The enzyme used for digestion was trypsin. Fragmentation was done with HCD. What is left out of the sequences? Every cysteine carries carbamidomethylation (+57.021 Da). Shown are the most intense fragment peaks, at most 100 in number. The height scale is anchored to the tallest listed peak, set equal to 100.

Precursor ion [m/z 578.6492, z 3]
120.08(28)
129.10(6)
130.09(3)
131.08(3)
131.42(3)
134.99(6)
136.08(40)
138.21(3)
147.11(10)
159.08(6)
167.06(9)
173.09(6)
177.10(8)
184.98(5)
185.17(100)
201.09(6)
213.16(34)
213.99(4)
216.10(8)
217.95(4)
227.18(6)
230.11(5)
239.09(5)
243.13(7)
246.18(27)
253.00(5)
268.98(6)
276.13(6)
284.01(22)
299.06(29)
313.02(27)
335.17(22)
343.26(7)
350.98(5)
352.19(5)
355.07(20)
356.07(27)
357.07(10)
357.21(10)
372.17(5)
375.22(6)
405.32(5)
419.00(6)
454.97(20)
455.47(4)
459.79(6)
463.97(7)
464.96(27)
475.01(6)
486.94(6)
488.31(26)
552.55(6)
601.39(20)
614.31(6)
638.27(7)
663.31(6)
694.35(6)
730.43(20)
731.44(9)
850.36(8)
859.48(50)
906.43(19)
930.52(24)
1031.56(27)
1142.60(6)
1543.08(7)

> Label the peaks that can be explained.
y1: 147.11
y2: 246.18
y3: 375.22
y4: 488.31
y5: 601.39
y6: 730.43
y7: 859.48
y8: 930.52
y9: 1031.56
b2: 213.16
y1-18: 129.10
y1-17: 130.09
y3-18: 357.21
y10-17: 1142.60
a2: 185.17
int(SA-28): 131.08
int(SA): 159.08
int(TA): 173.09
int(AE): 201.09
int(SAG): 216.10
int(QT): 230.11
int(EL): 243.13
int(FQ): 276.13
int(EEL): 372.17
imm F: 120.08

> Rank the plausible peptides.
LVSAGFQTAEELLEVK
Certainty: 99%

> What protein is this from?
DNA repair protein RAD51 homolog 3 (RAD51C, O43502), residues 27 to 42.